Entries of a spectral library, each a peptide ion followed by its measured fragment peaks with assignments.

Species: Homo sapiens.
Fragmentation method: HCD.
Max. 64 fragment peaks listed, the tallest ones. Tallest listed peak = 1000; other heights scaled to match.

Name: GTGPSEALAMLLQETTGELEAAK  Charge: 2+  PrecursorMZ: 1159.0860
110.0720,83
120.0815,126
129.1029,136 = y(1)-H2O
136.0762,80
147.1133,198 = y(1)
218.1508,174 = y(2)
242.1142,77 = int. GPS
278.1147,99
289.1879,290 = y(3)
314.1355,104 = int. PSE
353.1469,112
371.1568,130 = int. GPSE
385.1729,190 = int. PSEA
391.1996,112
400.2216,82 = y(4)-H2O
418.2305,283 = y(4)
424.1837,95
442.1953,83
467.1901,73
493.2047,213
511.2155,215 = b(6)-H2O
525.2312,82
529.2256,121 = b(6)
531.3151,324 = y(5)
538.2272,113
555.2784,95
564.2427,180
569.2951,79 = int. PSEALA
582.2534,409 = b(7)-H2O
600.2628,149 = b(7)
651.3123,107
653.2925,75
660.3577,96 = y(6)
677.3275,160
685.3509,89 = a(8)
695.3371,449 = b(8)-H2O
713.3492,227 = b(8)
717.3801,321 = y(7)
748.3644,112
759.3544,75
766.3749,492 = b(9)-H2O
784.3890,188 = b(9)
818.4292,262 = y(8)
852.4449,75
870.4356,90
879.4092,102
897.4146,356 = b(10)-H2O
915.4261,199 = b(10)
919.4741,450 = y(9)
1010.4964,235 = b(11)-H2O
1028.5079,221 = b(11)
1030.5054,104 = y(10)-H2O
1048.5190,544 = y(10)
1123.5808,83 = b(12)-H2O
1124.5791,87 = b(12)-H2O iso1
1141.5792,100
1176.5776,702 = y(11)
1289.6622,1000 = y(12)
1402.7463,728 = y(13)
1533.7889,703 = y(14)
1604.8246,756 = y(15)
1645.7800,92
1717.9087,320 = y(16)
1788.9421,196 = y(17)
Confidence: fairly high

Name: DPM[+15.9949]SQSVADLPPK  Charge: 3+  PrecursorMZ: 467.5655
120.0815,21
124.0764,25
126.0556,26
129.1034,94 = y(1)-H2O
130.0873,50 = y(1)-NH3
141.0668,38
141.1033,41
143.1185,33
147.1138,105 = y(1)
159.1137,51
175.1204,48
183.1503,46 = int. LP-CO
185.0930,39 = a(2)
187.0722,39 = int. AD
187.1458,80
195.1143,33 = int. PP
201.1248,78
211.1457,62 = int. LP
213.1251,46
215.1404,33
226.1563,106 = y(2)-H2O
235.0760,25 = int. M[+15.9949]S
244.1672,308 = y(2)
245.0973,128 = int. PM[+15.9949]
254.1516,26
268.1311,23
284.1267,27
290.1477,22
314.1185,27
322.6226,59
323.2101,106 = y(3)-H2O
332.1299,38 = a(3)
341.2207,1000 = y(3)
342.1132,23 = b(3)-H2O
354.1689,35
360.1230,59 = b(3)
363.1353,21 = int. M[+15.9949]SQ
364.9425,96
422.9305,71
429.1458,62 = b(4)-H2O
436.2939,31 = y(4)-H2O
442.1793,31
447.1573,106 = b(4)
449.3149,21
454.3057,525 = y(4)
460.1895,81 = int. PM[+15.9949]SQ
464.1838,43
490.2304,29
547.2211,21 = a(5)
557.2062,49 = b(5)-H2O
569.3340,120 = y(5)
575.2184,68 = b(5)
580.2378,34
587.2809,23
598.2506,36 = b(6)-CH4SO
626.2279,26
627.2167,26
640.3710,340 = y(6)
644.2398,234 = b(6)-H2O
650.2495,42
662.2495,193 = b(6)
704.2589,25
721.2852,70
739.4438,23 = y(7)
Confidence: high

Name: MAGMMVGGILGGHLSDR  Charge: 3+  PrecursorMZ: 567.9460
110.0714,65 = immonium H
130.0685,219
133.0858,131
136.0754,82
143.1177,67
144.0652,93
175.0897,587 = a(2)
175.1185,261 = y(1)
187.1440,106
189.0688,103 = int. GM
189.0867,238
199.0713,103
203.0846,399 = b(2)
203.1208,218
215.1388,135
217.0816,249
219.1325,93
228.1340,156 = int. GGI
260.1058,651 = b(3)
275.0877,103
284.1599,70
296.1958,61
299.2061,120
312.1552,240
314.1614,81 = y(5)++
315.1474,251
320.1092,181 = int. GMM
327.2018,65 = int. VGGI
332.2175,82
344.1802,84
345.1552,59
356.2170,66
363.1507,71 = a(4)
371.1845,114 = y(7)++
377.1769,153 = y(3)
391.1438,122 = b(4)
409.2810,80
413.2011,108
427.7263,262 = y(8)++
431.2124,76
446.1876,106
457.2654,76
468.2949,75
490.2662,146 = y(4)
512.7786,68 = y(10)++
538.3231,112
541.2911,368 = y(11)++
550.3167,62
574.3486,77
590.8254,237 = y(12)++
627.3232,92 = y(5)
651.4092,125
656.3447,117 = y(13)++
684.3401,172 = y(6)
741.3621,1000 = y(7)
752.4553,122
770.4647,115
788.4741,157
854.4460,700 = y(8)
865.5371,69
967.5328,65 = y(9)
1024.5505,131 = y(10)
1081.5734,696 = y(11)
1180.6466,135 = y(12)
Confidence: high